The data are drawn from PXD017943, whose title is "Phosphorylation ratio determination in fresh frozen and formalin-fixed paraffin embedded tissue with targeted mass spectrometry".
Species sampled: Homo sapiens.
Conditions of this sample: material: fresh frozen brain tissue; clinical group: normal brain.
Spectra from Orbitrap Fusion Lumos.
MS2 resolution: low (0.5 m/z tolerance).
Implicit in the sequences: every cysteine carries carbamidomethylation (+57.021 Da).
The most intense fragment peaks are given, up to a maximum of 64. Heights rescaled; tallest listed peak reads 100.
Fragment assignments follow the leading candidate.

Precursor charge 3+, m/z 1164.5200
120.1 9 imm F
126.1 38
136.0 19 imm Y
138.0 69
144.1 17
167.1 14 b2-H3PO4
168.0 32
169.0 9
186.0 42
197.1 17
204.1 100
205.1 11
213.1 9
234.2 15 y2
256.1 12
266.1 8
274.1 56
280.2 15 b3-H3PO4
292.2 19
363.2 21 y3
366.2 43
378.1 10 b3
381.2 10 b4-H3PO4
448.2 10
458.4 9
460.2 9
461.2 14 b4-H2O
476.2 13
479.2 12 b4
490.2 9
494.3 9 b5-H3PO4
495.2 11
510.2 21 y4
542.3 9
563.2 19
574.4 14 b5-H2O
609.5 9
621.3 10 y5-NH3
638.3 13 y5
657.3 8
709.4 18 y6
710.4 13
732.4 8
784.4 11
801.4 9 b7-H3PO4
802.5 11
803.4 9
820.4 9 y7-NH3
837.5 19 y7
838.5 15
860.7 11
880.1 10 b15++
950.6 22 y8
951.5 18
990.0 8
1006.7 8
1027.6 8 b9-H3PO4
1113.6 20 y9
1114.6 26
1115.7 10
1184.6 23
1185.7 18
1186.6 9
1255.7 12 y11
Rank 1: S(+79.97)PLTICFPEYTGPNTYEDAAAYIQAQFESK
Reliability: confident, 98%
PTMs: phosphorylation on S1; Molecular formula: C154H224N35O54PS; Calculated monoisotopic mass: 3490.5316 Da; Explained intensity: 30%; From protein: Guanine nucleotide-binding protein G(o) subunit alpha (GNAO1, P09471); Residues: 282-311